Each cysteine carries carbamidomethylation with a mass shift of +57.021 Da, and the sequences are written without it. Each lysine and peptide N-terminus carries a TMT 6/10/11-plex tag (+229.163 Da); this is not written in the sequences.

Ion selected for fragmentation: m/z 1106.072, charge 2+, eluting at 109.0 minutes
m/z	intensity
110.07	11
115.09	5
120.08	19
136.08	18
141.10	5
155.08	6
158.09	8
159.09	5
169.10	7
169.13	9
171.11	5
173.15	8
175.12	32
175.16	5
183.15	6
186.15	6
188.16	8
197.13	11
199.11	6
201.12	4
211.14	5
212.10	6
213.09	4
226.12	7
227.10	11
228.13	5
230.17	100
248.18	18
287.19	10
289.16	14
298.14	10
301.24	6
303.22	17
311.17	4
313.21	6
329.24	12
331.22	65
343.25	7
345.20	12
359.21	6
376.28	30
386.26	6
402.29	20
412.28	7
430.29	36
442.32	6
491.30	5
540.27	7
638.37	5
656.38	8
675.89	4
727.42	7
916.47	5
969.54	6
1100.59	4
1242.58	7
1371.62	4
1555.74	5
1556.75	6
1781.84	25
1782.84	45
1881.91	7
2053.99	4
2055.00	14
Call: TVPEALEMVQTFQAMMR
P(correct): 0.90
Mods: only the fixed ones | Calculated mass: 2210.1101 Da | Share of listed intensity explained: 57% | Bonds covered: 8 of 16 | From protein: SUF system FeS assembly protein (Synpcc7942_1787, Q31MA2) | Protein positions: 86-102 | Organism: Synechococcus elongatus | Order not shown by the fragments: P3-E4, V9-M16
Ion assignments: 120.08 [Imm-F], 158.09 [y1-NH3], 175.12 [y1], 230.17 [tag ion], 298.14 [int(PEA)], 303.22 [a1], 331.22 [b1], 402.29 [a2], 412.28 [b2-H2O], 430.29 [b2], 540.27 [int(PEALE)], 638.37 [b4-H2O], 656.38 [b4], 727.42 [b5], 969.54 [b7], 1100.59 [b8], 1242.58 [y10], 1371.62 [y11], 1555.74 [y13], 1556.75 [y13 isotope], 1781.84 [y15], 1782.84 [y15 isotope]

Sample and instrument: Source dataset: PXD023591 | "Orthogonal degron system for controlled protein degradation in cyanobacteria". The sample was taken from Synechococcus elongatus PCC 7942 = FACHB-805. Conditions of this sample: strain: PCC 7942; method: TMT labelling, nanoLC-MS/MS Q Exactive HF-X, HCD DDA; mixed conditions: uninduced, 2 h induced, 4 h induced degron system (3 replicates each). The digestion used trypsin.